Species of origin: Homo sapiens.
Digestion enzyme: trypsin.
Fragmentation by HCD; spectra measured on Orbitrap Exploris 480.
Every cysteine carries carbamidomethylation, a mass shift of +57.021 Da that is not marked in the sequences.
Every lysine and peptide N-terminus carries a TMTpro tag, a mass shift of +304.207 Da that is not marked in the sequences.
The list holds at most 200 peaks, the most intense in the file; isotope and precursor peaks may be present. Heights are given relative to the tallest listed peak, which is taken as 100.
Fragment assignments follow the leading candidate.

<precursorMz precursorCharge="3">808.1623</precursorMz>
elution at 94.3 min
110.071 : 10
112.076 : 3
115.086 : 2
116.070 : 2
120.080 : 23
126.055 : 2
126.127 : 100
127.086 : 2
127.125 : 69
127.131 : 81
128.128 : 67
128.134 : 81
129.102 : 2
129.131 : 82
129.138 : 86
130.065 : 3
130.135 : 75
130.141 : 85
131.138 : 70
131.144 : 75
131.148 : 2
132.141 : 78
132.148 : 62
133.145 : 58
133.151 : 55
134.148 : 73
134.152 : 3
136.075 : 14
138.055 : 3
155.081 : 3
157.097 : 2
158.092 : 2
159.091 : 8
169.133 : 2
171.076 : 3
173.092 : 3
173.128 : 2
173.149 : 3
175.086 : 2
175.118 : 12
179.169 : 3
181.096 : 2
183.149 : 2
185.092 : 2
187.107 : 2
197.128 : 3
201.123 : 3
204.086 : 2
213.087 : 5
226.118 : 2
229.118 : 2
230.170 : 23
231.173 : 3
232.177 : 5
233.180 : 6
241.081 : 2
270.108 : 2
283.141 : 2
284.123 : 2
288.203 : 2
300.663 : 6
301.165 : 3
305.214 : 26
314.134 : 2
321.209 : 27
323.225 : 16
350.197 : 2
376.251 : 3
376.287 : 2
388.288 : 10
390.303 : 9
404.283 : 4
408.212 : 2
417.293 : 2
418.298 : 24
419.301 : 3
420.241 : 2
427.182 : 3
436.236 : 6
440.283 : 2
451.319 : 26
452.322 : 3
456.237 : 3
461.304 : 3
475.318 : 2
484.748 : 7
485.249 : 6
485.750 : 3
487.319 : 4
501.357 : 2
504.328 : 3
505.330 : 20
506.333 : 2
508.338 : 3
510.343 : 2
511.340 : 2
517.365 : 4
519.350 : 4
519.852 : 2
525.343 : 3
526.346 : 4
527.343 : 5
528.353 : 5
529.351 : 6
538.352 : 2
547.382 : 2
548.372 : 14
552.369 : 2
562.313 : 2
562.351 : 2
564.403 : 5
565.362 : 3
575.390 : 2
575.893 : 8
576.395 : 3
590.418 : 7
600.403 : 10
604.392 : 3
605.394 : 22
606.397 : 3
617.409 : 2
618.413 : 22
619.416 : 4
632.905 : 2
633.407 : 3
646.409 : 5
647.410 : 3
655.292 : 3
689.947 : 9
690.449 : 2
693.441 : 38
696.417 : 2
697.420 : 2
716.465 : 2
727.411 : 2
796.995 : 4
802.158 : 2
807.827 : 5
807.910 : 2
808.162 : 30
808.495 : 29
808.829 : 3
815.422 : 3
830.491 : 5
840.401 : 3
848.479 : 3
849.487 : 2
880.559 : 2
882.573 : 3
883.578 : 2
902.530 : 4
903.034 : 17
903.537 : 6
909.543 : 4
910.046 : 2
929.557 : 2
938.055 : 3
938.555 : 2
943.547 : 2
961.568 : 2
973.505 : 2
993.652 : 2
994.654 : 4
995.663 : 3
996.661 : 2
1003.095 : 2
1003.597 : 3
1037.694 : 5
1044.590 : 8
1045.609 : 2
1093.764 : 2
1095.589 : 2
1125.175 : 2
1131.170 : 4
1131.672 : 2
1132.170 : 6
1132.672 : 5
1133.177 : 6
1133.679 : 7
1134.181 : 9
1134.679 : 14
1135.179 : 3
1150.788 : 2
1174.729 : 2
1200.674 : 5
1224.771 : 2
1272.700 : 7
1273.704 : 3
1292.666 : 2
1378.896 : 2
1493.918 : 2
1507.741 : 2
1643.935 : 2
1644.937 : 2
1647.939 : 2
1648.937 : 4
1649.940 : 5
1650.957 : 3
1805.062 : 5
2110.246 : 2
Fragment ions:
451.319 y1
548.372 y2
605.394 y3
1037.694 y4
519.350 y4^2
1150.788 y5
575.893 y5^2
633.407 y6^2
1378.896 y7
689.947 y7^2
1493.918 y8
796.995 y9^2
1805.062 y11
903.034 y11^2
1003.095 y13^2
418.298 b1
505.330 b2
618.413 b3
830.491 b5
929.557 b6
1044.590 b7
1272.700 b9
909.543 b11^2
938.055 b12^2
487.319 b2-H2O
600.403 b3-H2O
390.303 a1
590.418 a3
802.158 precursor-H2O^3
808.162 precursor^3
427.182 internal-PDVD
655.292 internal-PDVDLD
305.214 intact tag
126.127 tag reporter
127.125 tag reporter
127.131 tag reporter
128.128 tag reporter
128.134 tag reporter
129.131 tag reporter
129.138 tag reporter
130.135 tag reporter
130.141 tag reporter
131.138 tag reporter
131.144 tag reporter
131.148 tag reporter
132.141 tag reporter
132.148 tag reporter
133.145 tag reporter
133.151 tag reporter
134.148 tag reporter
134.152 tag reporter
419.301 b1 13C
452.322 y1 13C
506.333 b2 13C
519.852 y4^2 13C
576.395 y5^2 13C
606.397 y3 13C
619.416 b3 13C
690.449 y7^2 13C
808.495 precursor^3 13C
808.829 precursor^3 13C2
903.537 y11^2 13C
910.046 b11^2 13C
938.555 b12^2 13C
1003.597 y13^2 13C
1273.704 b9 13C
Sequences that fit:
  ISIPDVDLDLKGPK: 99%
Modifications: only the fixed ones
Elemental formula: C92[13C]21H191N19[15N]6O31
Mass error: -0.6 ppm
Share of listed intensity explained: 74%
Bonds covered: 12 of 13
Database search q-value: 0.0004
Species: Homo sapiens
Residues whose order the peaks leave open: P4-D5